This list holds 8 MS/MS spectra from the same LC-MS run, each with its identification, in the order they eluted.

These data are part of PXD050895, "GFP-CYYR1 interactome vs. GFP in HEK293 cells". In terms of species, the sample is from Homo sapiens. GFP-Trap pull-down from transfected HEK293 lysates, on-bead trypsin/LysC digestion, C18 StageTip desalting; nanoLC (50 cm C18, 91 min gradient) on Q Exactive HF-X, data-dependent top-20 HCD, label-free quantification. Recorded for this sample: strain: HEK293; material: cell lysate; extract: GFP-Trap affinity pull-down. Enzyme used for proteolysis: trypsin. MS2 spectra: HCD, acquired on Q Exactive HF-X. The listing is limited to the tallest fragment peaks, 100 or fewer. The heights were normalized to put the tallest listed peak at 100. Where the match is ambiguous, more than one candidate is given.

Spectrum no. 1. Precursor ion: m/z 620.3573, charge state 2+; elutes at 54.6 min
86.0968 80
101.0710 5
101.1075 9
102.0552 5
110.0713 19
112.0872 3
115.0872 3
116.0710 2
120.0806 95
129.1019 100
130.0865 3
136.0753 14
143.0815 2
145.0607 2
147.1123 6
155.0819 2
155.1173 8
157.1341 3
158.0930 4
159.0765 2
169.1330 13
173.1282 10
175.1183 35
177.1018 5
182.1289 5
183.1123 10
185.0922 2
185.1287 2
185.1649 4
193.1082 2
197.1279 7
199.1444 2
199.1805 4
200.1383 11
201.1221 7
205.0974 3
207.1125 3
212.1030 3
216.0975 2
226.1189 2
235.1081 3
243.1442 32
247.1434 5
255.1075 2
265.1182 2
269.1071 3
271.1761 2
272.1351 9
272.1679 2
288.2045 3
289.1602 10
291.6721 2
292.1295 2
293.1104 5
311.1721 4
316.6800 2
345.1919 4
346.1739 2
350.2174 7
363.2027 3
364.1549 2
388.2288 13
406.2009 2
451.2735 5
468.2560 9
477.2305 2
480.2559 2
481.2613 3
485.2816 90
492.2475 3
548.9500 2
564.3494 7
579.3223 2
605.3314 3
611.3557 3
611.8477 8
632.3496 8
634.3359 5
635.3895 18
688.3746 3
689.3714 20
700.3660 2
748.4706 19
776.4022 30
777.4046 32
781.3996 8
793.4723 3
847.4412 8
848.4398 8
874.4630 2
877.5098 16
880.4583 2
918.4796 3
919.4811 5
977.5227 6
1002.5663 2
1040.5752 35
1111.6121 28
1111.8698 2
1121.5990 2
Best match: KAYELALYLR
Estimated confidence: almost certain
Could also be: none close
Explained peaks: 86.0968 -> Imm-L/I; 101.1075 -> a1; 102.0552 -> Imm-E; 112.0872 -> Imm-R-NH3; 136.0753 -> Imm-Y; 158.0930 -> y1-NH3; 175.1183 -> y1; 182.1289 -> b2-H2O; 183.1123 -> b2-NH3; 200.1383 -> b2; 271.1761 -> y2-NH3; 288.2045 -> y2; 345.1919 -> b3-H2O; 346.1739 -> b3-NH3; 363.2027 -> b3; 451.2735 -> y3; 468.2560 -> b8-NH3++; 477.2305 -> int(AYEL); 492.2475 -> b4; 564.3494 -> y4; 605.3314 -> b5; 611.3557 -> precursor-H2O++; 611.8477 -> precursor-NH3++; 635.3895 -> y5; 748.4706 -> y6; 877.5098 -> y7; 1040.5752 -> y8; 1111.6121 -> y9

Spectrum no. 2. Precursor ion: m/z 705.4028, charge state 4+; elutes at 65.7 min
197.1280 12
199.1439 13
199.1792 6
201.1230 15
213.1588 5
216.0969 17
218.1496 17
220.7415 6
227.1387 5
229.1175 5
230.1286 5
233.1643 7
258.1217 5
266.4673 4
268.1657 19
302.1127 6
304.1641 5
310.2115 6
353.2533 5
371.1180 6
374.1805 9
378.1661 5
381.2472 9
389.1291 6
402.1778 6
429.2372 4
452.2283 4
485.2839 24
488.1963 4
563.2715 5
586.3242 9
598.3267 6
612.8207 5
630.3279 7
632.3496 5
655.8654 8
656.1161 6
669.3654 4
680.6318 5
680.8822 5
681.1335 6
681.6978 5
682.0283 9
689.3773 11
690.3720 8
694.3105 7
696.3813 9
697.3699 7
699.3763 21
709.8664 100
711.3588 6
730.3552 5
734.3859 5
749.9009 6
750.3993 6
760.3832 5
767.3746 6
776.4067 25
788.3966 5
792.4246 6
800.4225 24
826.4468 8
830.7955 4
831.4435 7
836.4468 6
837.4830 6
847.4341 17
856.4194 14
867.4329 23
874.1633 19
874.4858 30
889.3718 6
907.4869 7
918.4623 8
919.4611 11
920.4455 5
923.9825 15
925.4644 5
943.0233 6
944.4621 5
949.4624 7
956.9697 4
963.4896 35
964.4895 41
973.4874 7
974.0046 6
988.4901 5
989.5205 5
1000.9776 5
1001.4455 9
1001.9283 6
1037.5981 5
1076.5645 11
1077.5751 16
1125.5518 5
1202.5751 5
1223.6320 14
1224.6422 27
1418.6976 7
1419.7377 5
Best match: VVLEKEVHDQLLQLHSIQLQLHAK
Estimated confidence: highly likely
Could also be: none close
Explained peaks: 199.1439 -> b2; 201.1230 -> y2-NH3; 218.1496 -> y2; 655.8654 -> y22++++; 656.1161 -> y22++++ M+1; 680.6318 -> y23++++; 680.8822 -> y23++++ M+1; 681.1335 -> y23++++ M+2; 836.4468 -> y21+++; 837.4830 -> y7; 874.1633 -> y22+++; 943.0233 -> y16++; 1037.5981 -> y9
Likely co-fragmented peptide: SGAWDESGVFIYTTSNHIK (3+, m/z 704.67): 216.0969 -> b3; 598.3267 -> y5; 800.4225 -> y7; 1076.5645 -> y9; 1223.6320 -> y10

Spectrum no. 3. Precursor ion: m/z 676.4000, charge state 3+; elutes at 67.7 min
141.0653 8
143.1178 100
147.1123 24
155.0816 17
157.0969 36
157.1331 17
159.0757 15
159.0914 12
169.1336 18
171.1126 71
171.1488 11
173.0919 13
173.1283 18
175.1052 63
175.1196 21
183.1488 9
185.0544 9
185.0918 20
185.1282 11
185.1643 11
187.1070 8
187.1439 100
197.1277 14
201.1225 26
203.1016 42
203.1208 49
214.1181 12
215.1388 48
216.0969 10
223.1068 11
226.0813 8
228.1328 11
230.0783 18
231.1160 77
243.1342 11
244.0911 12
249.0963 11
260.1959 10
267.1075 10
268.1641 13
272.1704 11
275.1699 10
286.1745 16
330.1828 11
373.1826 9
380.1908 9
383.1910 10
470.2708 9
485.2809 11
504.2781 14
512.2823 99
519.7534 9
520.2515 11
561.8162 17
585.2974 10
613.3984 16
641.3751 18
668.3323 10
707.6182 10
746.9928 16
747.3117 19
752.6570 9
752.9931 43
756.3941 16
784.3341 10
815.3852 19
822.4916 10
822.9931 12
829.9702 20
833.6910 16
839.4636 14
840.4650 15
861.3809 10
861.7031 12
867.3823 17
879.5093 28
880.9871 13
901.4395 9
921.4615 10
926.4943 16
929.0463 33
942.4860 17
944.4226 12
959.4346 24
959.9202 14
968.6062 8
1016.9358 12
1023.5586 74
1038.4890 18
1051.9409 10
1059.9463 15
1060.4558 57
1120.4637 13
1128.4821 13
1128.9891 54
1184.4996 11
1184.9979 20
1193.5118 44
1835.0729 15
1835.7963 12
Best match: AVVNDATIFKLELPLKQK
Estimated confidence: highly likely
Could also be: none close
Explained peaks: 143.1178 -> a2; 147.1123 -> y1; 171.1126 -> b2; 275.1699 -> y2; 613.3984 -> y5; 822.4916 -> y14++; 822.9931 -> y14++ M+1; 879.5093 -> y15++; 929.0463 -> y16++; 968.6062 -> y8
Likely co-fragmented peptide: MVVPGLDGAQIPR (2+, m/z 676.87): 175.1196 -> y1; 231.1160 -> b2; 272.1704 -> y2; 330.1828 -> b3; 641.3751 -> y6; 756.3941 -> y7; 1023.5586 -> y10

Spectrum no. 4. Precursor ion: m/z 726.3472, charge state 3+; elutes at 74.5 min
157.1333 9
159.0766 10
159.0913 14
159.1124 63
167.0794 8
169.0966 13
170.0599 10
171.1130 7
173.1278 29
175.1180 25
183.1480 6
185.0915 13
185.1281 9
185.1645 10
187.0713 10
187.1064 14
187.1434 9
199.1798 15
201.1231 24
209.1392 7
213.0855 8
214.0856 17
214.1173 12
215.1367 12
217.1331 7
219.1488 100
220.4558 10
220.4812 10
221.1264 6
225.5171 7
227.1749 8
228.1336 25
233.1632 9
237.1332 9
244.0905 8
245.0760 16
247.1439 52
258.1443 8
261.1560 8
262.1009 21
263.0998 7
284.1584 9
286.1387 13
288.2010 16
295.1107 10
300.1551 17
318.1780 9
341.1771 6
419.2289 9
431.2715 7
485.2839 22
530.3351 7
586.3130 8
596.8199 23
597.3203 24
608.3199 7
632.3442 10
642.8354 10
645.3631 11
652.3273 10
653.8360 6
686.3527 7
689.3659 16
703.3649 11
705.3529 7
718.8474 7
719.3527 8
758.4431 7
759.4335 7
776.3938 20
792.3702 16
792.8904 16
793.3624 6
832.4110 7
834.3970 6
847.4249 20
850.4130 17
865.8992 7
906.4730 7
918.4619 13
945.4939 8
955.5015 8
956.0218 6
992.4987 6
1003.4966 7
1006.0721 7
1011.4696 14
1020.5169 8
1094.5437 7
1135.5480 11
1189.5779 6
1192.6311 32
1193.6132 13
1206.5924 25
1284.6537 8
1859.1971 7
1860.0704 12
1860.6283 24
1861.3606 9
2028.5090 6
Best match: ADIFM[+15.9949]FDEPSSYLDVKQR
Estimated confidence: highly likely
Could also be: none close
Explained peaks: 159.0766 -> a2; 175.1180 -> y1; 187.0713 -> b2; 300.1551 -> b3; 431.2715 -> y3; 530.3351 -> y4; 596.8199 -> y10++; 597.3203 -> y10++ M+1; 645.3631 -> y5; 652.3273 -> y11-H2O++; 718.8474 -> y12++; 719.3527 -> y12++ M+1; 758.4431 -> y6; 792.3702 -> y13++; 865.8992 -> y14++; 1192.6311 -> y10

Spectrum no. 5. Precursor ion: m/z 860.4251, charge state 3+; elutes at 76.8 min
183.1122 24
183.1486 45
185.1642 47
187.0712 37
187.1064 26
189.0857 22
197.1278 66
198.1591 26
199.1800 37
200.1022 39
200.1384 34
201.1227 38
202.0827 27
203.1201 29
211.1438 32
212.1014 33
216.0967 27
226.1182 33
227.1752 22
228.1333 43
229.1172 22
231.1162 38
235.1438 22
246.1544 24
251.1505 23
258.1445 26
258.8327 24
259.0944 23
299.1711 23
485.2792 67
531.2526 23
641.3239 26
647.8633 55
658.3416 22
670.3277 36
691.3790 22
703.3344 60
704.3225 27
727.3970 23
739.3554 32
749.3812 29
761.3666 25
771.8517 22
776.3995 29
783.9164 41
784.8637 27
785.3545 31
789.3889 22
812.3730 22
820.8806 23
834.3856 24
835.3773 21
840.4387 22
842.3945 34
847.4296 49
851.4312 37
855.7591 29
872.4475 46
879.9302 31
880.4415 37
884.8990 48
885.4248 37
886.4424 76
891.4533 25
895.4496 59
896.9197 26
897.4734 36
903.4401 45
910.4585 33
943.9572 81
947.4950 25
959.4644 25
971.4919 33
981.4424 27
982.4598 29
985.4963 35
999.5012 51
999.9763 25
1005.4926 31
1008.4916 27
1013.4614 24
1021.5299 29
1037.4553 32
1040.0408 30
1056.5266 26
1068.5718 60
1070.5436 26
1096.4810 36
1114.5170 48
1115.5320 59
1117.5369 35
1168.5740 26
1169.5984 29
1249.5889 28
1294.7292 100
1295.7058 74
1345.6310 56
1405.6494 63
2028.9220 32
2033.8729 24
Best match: TSDSM[+15.9949]TFNLNSAPVVLHQEFLGR
Estimated confidence: highly likely
Could also be: none close
Explained peaks: 189.0857 -> b2; 647.8633 -> y11++; 749.3812 -> y6; 783.9164 -> y14++; 886.4424 -> y7; 897.4734 -> y16++; 1021.5299 -> y18++; 1294.7292 -> y11

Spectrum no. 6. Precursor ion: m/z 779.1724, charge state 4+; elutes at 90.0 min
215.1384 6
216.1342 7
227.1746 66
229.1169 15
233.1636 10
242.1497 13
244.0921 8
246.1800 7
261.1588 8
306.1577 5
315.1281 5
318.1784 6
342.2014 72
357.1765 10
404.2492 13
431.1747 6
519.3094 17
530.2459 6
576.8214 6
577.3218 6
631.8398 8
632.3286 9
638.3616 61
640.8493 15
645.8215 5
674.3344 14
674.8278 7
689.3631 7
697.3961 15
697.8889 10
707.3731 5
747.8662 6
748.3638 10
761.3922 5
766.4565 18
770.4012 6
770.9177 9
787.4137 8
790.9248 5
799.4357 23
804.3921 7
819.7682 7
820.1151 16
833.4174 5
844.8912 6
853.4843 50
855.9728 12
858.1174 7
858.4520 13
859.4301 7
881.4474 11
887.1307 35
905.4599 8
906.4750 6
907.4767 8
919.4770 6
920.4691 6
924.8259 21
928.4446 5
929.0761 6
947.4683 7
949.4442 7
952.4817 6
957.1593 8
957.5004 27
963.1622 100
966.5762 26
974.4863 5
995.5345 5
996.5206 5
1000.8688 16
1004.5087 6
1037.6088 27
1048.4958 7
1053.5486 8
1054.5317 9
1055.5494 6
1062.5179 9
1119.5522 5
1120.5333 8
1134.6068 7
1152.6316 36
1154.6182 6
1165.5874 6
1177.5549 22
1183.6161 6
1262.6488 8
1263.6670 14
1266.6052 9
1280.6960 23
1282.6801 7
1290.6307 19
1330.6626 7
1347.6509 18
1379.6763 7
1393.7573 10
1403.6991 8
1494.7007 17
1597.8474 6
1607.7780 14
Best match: IIDISDVFRNTEIGFLQDALSKPHGTVK
Estimated confidence: almost certain
Could also be: none close
Explained peaks: 216.1342 -> int(SK); 227.1746 -> b2; 229.1169 -> int(ID); 233.1636 -> int(FL-CO); 242.1497 -> int(LQ); 244.0921 -> int(QD); 246.1800 -> y2; 261.1588 -> int(FL); 315.1281 -> int(QDA); 318.1784 -> int(IGF); 342.2014 -> b3; 357.1765 -> int(LQD); 404.2492 -> y4; 431.1747 -> int(DISD); 519.3094 -> y10++; 576.8214 -> y11++; 577.3218 -> y11++ M+1; 631.8398 -> y12-H2O++; 632.3286 -> y12-NH3++; 638.3616 -> y6; 640.8493 -> y12++; 697.3961 -> y13++; 766.4565 -> y7; 770.9177 -> y14++; 787.4137 -> b14++; 790.9248 -> y15-NH3++; 799.4357 -> y15++; 819.7682 -> y22+++; 853.4843 -> y8; 855.9728 -> y16++; 858.1174 -> y23+++; 858.4520 -> b23+++; 887.1307 -> y24+++; 924.8259 -> y25+++; 963.1622 -> y26+++; 966.5762 -> y9; 1000.8688 -> y27+++; 1037.6088 -> y10; 1134.6068 -> y11-H2O; 1152.6316 -> y11; 1165.5874 -> b21-H2O++; 1263.6670 -> y12-NH3; 1280.6960 -> y12; 1393.7573 -> y13; 1403.6991 -> b12; 1597.8474 -> y15

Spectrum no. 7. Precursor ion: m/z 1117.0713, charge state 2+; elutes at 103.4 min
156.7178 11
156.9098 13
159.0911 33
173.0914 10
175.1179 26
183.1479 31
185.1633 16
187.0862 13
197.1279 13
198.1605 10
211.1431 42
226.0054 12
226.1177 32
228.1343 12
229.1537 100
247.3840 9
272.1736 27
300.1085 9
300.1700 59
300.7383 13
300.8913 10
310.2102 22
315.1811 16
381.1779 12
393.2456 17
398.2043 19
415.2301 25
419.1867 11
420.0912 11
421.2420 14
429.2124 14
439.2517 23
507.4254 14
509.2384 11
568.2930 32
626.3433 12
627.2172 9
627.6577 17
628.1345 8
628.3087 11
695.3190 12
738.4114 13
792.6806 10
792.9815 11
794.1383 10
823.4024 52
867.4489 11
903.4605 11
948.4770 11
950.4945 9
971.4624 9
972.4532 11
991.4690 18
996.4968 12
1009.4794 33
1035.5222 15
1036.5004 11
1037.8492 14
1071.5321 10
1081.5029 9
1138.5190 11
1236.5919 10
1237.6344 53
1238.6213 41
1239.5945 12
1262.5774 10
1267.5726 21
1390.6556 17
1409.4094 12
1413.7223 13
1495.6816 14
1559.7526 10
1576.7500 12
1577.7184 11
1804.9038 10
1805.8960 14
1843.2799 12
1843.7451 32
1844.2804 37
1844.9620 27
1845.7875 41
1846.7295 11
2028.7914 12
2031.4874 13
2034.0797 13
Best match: LWEPLVEEPPADQWKWPI
Estimated confidence: highly likely
Could also be: none close
Explained peaks: 159.0911 -> Imm-W; 211.1431 -> y2-H2O; 229.1537 -> y2; 272.1736 -> a2; 300.1700 -> b2; 310.2102 -> int(PLV); 415.2301 -> y3; 429.2124 -> b3; 439.2517 -> int(EPLV); 568.2930 -> int(PLVEE); 738.4114 -> b6; 867.4489 -> b7; 996.4968 -> b8; 1237.6344 -> y10; 1495.6816 -> y12; 1576.7500 -> y13-H2O; 1804.9038 -> y15; 1805.8960 -> y15 M+1

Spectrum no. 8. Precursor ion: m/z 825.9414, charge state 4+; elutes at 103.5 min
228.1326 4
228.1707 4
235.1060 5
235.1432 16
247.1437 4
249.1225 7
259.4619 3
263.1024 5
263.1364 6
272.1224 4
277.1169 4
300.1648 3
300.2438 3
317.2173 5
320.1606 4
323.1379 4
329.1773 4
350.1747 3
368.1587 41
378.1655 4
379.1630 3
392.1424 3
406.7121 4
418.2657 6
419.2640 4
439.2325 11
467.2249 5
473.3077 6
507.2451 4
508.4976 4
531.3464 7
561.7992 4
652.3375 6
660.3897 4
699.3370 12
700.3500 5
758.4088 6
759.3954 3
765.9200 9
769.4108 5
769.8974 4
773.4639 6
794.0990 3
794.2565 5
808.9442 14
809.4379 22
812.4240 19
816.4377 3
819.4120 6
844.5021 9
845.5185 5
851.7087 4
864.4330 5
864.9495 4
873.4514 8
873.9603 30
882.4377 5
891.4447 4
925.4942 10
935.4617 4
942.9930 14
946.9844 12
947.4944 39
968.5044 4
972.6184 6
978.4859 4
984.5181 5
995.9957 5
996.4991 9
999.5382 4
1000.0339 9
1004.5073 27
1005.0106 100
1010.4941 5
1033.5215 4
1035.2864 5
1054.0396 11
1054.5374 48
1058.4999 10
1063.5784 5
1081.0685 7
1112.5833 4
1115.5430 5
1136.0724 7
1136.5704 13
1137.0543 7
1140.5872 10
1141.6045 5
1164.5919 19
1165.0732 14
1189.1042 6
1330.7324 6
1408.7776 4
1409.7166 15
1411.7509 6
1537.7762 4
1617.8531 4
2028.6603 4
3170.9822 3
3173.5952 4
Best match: GRDLEQILSQYITFVKPAFEEFCLPTKK
Estimated confidence: highly likely
Could also be: none close
Explained peaks: 350.1747 -> b6++; 406.7121 -> b7++; 473.3077 -> y4; 561.7992 -> b10-H2O++; 652.3375 -> b11++; 699.3370 -> b6; 759.3954 -> b13++; 769.4108 -> y13++; 812.4240 -> b7; 873.4514 -> b15-H2O++; 873.9603 -> b15-NH3++; 925.4942 -> b8; 942.9930 -> y16++; 947.4944 -> y8-H2O; 999.5382 -> y17++; 1000.0339 -> y17++ M+1; 1081.0685 -> y18++; 1136.5704 -> y19-NH3++; 1140.5872 -> b10; 1409.7166 -> y12
Likely co-fragmented peptide: FGYVDFESAEDLEKALELTGLK (3+, m/z 825.41): 317.2173 -> y3; 368.1587 -> b3; 418.2657 -> y4; 467.2249 -> b4; 531.3464 -> y5; 660.3897 -> y6